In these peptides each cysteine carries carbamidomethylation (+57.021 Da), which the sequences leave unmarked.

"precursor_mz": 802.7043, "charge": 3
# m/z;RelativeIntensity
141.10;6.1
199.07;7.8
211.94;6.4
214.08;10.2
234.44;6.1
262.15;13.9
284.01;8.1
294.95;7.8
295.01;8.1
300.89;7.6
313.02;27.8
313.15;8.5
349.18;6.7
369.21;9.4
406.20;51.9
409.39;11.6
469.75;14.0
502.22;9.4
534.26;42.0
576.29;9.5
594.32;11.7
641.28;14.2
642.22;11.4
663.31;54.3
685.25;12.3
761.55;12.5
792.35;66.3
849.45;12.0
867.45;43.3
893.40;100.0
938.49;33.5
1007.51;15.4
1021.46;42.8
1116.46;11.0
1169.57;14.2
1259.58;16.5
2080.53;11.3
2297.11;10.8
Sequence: APLSPQSSVASSGSEQTEEQGSSR, 99%
Modifications: none
Theoretical neutral mass: 2405.0943 Da
Precursor mass error: -1.3 ppm
Matched intensity: 71%
Backbone bonds with an ion: 13 of 23
Protein: Protein Smaug homolog 2 (SAMD4B, Q5PRF9)
Residues: 268-291
Protein's organism: Homo sapiens
Neutral mass: 2405.091 Da
Order taken from the database: A1-S4, P5-Q6, S7-V9, S11-G13, S14-E15, S23-R24
Identified fragments: 141.10 (a2) | 262.15 (y2) | 313.15 (internal SPQ) | 349.18 (y3) | 369.21 (b4) | 406.20 (y4) | 502.22 (y9-H2O(2+)) | 534.26 (y5) | 594.32 (b6) | 663.31 (y6) | 792.35 (y7) | 849.45 (b9-H2O) | 867.45 (b9) | 893.40 (y8) | 938.49 (b10) | 1007.51 (b11-H2O) | 1021.46 (y9) | 1169.57 (b13)

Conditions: Sampled organism(s): Homo sapiens. MS/MS fragmentation: HCD.